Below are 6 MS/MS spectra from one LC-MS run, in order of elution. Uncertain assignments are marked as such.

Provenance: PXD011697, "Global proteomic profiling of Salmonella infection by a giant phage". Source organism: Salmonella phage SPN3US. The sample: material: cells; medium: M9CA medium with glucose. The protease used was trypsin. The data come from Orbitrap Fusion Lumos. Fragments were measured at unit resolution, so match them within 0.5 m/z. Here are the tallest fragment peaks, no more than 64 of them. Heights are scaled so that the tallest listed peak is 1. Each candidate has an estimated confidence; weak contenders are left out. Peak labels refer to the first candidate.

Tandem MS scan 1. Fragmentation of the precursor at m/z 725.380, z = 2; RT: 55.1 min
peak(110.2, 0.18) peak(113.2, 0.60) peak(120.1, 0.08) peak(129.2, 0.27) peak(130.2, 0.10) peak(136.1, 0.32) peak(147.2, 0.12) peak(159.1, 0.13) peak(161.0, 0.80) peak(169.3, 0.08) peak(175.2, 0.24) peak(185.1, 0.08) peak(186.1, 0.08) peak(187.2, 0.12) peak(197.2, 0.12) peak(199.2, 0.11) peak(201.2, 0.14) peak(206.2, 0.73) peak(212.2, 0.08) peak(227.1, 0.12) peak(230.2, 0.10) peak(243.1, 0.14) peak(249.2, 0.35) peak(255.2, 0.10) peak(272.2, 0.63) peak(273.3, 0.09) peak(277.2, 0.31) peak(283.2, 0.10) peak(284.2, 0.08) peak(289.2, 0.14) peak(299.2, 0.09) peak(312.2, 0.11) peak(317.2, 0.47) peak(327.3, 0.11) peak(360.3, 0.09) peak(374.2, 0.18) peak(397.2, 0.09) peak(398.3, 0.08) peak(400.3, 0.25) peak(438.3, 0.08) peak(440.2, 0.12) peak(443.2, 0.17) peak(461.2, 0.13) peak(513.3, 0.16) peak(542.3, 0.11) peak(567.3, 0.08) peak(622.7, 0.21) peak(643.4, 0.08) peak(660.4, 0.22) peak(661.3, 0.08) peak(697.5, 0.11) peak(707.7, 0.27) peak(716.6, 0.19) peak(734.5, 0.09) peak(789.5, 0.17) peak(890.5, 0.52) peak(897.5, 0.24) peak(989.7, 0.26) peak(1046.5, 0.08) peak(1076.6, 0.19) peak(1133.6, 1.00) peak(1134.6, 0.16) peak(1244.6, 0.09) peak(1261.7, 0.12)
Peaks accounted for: {"F immonium": 120.1, "a1": 161.0, "y1": 175.2, "y2-NH3": 255.2, "y2": 272.2, "a2": 289.2, "b2-H2O": 299.2, "b2": 317.2, "b3": 374.2, "y3": 400.3, "b4-H2O": 443.2, "b4": 461.2, "y4": 513.3, "b5-H2O": 542.3, "y10++": 567.3, "b6-H2O or y5-NH3": 643.4, "y5": 660.4, "b6": 661.3, "precursor-H2O++": 716.6, "y6": 789.5, "y7": 890.5, "y8": 989.7, "y9": 1076.6, "y10": 1133.6, "y10 13C": 1134.6, "y11": 1261.7}
What it could be:
* [Carbamidomethyl]-MQGSVTEFLKPR: 0.80
* M[Carbamidomethyl]QGSVTEFLKPR: 0.05
Positional isomers that this scan does not fully resolve.

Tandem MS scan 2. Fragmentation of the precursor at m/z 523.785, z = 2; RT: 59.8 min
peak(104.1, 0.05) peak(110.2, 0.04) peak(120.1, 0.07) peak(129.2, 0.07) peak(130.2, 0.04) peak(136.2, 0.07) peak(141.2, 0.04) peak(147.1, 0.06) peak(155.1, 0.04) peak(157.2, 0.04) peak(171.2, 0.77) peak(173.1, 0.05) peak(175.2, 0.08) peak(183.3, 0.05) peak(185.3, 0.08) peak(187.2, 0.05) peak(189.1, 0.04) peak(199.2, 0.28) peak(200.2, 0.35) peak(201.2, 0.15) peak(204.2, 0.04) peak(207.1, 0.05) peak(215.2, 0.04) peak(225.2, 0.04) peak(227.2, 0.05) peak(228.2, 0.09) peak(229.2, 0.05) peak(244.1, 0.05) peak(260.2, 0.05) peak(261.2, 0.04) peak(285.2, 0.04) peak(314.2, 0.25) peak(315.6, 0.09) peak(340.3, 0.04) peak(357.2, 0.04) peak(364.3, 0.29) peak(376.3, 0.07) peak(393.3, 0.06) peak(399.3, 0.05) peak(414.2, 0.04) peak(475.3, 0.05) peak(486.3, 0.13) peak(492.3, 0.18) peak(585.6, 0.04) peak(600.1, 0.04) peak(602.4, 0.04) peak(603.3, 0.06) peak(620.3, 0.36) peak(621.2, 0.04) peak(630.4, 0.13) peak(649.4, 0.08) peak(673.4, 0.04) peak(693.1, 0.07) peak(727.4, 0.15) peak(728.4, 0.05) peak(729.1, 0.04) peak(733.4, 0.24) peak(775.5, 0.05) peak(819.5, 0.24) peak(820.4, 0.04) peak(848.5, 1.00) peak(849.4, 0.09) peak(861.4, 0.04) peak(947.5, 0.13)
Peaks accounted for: {"y1-H2O": 157.2, "a2": 171.2, "y1": 175.2, "b2": 199.2, "b3": 314.2, "y2-NH3": 376.3, "y2": 393.3, "a4": 399.3, "y3-NH3": 475.3, "y3": 492.3, "y4-H2O": 602.4, "y4-NH3": 603.3, "y4": 620.3, "y4 13C": 621.2, "y5": 733.4, "y6": 848.5, "y6 13C": 849.4, "y7": 947.5}
What it could be:
* VVDIQVW[Dioxidation]R: 0.85

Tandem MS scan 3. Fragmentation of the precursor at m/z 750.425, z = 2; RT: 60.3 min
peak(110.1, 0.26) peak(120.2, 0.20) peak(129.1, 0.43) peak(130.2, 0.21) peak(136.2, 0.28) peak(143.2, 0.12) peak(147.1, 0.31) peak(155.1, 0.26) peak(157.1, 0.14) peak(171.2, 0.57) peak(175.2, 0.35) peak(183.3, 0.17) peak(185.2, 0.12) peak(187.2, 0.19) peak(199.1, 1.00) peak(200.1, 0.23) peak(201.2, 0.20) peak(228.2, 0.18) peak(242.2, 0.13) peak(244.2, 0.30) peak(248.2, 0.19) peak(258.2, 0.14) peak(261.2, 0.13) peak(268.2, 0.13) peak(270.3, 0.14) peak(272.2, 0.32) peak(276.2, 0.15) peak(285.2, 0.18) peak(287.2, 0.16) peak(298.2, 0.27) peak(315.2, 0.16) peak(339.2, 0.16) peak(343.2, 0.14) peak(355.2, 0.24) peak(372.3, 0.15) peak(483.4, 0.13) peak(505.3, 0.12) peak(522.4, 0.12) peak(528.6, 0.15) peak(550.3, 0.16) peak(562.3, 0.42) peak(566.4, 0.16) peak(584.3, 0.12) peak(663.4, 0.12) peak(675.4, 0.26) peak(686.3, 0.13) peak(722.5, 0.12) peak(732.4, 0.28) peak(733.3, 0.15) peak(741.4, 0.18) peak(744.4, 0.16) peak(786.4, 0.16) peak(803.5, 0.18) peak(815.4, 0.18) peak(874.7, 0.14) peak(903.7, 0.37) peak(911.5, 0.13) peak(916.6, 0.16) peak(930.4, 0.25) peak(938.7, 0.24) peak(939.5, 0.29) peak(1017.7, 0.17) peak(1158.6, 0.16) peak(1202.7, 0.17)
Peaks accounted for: {"y1-H2O": 129.1, "y1": 147.1, "a2": 171.2, "b2": 199.1, "y2": 248.2, "a3": 270.3, "b3": 298.2, "y3-H2O": 343.2, "b4": 355.2, "b5": 483.4, "y5": 505.3, "y6": 562.3, "b6-H2O": 566.4, "b6": 584.3, "y7": 675.4, "precursor-H2O++": 741.4, "y8-NH3": 786.4, "y8": 803.5, "y9": 916.6, "y10": 1017.7, "y12": 1202.7}
What it could be:
* [Delta:H(2)C(2)]-TAVGQTIQIGSGITK: 0.90

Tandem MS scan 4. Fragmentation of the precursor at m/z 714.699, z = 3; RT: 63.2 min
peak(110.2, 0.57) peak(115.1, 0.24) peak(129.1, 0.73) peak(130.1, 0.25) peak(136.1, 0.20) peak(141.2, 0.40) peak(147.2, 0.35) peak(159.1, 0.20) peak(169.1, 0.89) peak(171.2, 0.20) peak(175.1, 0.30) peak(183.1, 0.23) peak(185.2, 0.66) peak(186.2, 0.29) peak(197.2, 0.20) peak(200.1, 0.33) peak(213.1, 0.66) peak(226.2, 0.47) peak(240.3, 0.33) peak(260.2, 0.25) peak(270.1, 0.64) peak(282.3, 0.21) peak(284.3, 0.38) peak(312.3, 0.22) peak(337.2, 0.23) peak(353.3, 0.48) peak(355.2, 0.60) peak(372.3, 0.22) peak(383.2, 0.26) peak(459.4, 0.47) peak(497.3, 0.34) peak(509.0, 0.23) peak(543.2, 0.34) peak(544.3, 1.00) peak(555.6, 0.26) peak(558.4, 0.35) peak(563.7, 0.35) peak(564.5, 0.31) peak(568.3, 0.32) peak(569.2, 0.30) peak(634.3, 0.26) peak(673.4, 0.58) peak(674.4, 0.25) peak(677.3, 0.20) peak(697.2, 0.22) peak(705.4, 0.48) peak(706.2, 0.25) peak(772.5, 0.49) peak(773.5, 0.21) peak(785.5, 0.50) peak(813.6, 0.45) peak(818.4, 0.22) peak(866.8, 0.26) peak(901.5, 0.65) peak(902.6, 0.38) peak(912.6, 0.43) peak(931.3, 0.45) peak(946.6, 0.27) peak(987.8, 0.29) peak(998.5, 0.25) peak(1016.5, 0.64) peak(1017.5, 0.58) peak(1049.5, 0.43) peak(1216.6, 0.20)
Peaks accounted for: {"H immonium": 110.2, "y1-H2O": 129.1, "y1": 147.2, "a2": 185.2, "b2": 213.1, "y2": 260.2, "b3": 270.1, "y6++": 337.2, "b7++": 353.3, "b4": 383.2, "y4": 459.4, "b5": 497.3, "b10++": 509.0, "y5": 558.4, "y10++": 563.7, "b6": 568.3, "y6": 673.4, "y6 13C": 674.4, "b7": 705.4, "y7": 772.5, "y7 13C": 773.5, "y8 or b9": 901.5, "b19++ or b10-H2O": 998.5, "b10": 1016.5}
What it could be:
* [Delta:H(2)C(2)]-EGGINAHPVDPQEVDVAQLK: 0.85

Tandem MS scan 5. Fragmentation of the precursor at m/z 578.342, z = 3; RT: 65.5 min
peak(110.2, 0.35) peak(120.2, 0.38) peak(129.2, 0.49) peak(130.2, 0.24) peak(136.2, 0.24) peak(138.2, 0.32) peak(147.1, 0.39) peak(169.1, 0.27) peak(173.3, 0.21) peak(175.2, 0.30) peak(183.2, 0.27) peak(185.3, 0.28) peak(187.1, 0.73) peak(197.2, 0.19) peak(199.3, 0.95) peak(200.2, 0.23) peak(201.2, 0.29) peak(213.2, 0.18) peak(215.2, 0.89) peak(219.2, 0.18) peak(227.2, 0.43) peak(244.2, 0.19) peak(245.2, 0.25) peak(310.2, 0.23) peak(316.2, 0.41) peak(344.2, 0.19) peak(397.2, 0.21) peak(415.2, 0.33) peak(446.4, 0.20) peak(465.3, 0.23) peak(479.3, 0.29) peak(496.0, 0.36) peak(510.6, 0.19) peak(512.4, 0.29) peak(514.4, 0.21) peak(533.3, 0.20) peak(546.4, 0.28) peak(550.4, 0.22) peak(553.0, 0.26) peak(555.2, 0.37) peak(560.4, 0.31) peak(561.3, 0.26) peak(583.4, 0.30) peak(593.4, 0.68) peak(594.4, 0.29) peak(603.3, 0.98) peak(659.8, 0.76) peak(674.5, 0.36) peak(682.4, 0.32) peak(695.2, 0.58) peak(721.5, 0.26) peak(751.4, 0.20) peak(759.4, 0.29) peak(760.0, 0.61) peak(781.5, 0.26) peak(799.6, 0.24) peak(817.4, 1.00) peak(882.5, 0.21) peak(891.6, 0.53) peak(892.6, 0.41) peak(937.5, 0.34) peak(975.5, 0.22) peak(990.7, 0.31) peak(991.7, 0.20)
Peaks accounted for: {"H immonium": 110.2, "y1": 175.2, "a2": 187.1, "b2-H2O": 197.2, "b2": 215.2, "a3": 316.2, "b3": 344.2, "b4-H2O": 397.2, "b4": 415.2, "y8++": 446.4, "y4-NH3": 479.3, "y9++": 496.0, "y5": 593.4, "y5 13C": 594.4, "y11++": 603.3, "y12++": 659.8, "y13++": 695.2, "y6": 721.5, "y14++": 759.4, "y15++": 817.4, "y8": 891.6, "y9": 990.7, "y9 13C": 991.7}
What it could be:
* VDEAITLVGLKPLAHR picked at isotope +1: 0.99

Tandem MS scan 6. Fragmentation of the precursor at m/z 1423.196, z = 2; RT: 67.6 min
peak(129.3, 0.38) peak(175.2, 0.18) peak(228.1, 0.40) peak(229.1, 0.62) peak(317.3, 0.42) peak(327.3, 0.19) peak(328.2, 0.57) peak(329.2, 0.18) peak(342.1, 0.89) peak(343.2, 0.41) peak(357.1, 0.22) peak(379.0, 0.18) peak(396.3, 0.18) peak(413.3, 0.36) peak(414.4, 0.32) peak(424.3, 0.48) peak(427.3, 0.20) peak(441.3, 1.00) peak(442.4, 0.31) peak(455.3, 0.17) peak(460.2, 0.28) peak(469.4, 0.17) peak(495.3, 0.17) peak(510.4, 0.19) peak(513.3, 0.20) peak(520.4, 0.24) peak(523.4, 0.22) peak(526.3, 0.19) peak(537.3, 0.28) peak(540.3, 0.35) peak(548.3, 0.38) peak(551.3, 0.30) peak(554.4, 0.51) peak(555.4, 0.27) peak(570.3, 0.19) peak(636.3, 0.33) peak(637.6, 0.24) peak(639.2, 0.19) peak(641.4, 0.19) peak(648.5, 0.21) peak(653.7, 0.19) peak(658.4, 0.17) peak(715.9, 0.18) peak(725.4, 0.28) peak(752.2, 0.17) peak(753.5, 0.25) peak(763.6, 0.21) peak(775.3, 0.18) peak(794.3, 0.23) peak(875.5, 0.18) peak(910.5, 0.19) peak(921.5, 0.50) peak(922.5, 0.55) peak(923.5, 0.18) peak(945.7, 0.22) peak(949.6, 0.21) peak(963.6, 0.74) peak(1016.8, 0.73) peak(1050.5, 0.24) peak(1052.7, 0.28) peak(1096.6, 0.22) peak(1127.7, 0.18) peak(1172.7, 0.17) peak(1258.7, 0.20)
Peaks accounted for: {"b2": 228.1, "y2-NH3": 229.1, "y3": 317.3, "b3": 342.1, "a4": 413.3, "b4-NH3": 424.3, "b4": 441.3, "b4 13C": 442.4, "a5": 526.3, "b5-NH3": 537.3, "y5": 551.3, "b5": 554.4, "b6-NH3": 636.3, "y7": 725.4, "b8": 910.5, "y9": 921.5, "y10": 1050.5, "y12": 1258.7}
What it could be:
* INNVLVC[Carbamidomethyl]PNSNC[Carbamidomethyl]ISHAEPVSSSFAVK picked at isotope +2: 0.85